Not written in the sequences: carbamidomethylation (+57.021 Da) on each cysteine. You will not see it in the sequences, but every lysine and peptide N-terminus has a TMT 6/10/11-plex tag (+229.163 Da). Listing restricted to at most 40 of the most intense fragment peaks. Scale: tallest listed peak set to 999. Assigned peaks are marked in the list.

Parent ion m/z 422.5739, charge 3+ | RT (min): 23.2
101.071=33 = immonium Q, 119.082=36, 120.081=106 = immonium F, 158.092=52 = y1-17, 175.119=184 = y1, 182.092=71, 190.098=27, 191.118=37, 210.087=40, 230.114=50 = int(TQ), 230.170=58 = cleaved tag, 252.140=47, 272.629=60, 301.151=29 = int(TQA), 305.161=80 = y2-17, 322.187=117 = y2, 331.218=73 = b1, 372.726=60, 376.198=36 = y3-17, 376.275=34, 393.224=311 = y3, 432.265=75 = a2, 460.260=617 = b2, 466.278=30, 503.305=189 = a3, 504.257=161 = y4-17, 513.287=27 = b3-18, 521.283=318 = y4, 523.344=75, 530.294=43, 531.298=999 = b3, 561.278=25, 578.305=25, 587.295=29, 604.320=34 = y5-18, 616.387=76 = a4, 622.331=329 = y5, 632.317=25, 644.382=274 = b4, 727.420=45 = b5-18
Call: TEALTQAFR (firm, 99%)
Elemental formula: C53[13C]4H93N14[15N]O17
Monoisotopic mass: 1264.6978 Da
Error: +1.6 ppm
Intensity explained: 87%
Backbone bonds with an ion: 8 of 8
Source protein: RuvB-like 2 (RUVBL2, Q9Y230)
Protein's organism: Homo sapiens
Neutral mass: 1264.700 Da
Residues the ladder does not order: none

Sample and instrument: Species: Homo sapiens. Recorded for this sample: material: sperm from semen; clinical group: normal. Proteolytic enzyme: trypsin. Instrument = Orbitrap Fusion; fragmentation = HCD.